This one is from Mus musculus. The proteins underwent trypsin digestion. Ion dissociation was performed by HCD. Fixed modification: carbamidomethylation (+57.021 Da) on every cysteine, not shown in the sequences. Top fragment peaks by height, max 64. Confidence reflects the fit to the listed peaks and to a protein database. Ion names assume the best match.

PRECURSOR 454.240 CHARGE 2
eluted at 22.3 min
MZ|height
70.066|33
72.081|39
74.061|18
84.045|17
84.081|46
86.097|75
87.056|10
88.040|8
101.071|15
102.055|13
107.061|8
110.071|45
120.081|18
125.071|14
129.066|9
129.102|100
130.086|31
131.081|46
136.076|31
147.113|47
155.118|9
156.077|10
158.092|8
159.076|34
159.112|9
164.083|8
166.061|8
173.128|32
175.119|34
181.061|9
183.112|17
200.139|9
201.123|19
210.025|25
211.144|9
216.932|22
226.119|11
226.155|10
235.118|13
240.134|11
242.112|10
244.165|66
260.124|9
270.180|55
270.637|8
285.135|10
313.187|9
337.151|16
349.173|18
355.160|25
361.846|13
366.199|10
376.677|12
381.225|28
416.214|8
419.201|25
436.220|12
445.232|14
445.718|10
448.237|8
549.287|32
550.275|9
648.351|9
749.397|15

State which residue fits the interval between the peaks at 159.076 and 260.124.
The residue mass of threonine (T) is 101.048, which matches the gap of 101.048.

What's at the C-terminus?
That is lysine (K).

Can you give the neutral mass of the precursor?
906.465 Da; that is (m/z − 1.00728) times 2.

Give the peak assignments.
147.11	y1
349.17	y3
448.24	y4
549.29	y5
648.35	y6
749.40	y7
159.08	b2
260.12	b3
129.10	y1-H2O
130.09	y1-NH3
366.20	y7-H2O 2+
242.11	b3-H2O
131.08	a2
445.23	precursor-H2O 2+
72.08	imm. V
74.06	imm. T
84.08	imm. K-NH3
88.04	imm. D

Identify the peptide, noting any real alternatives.
- SATVTVSDK | 99%

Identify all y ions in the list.
y1, y3, y4, y5, y6 and y7.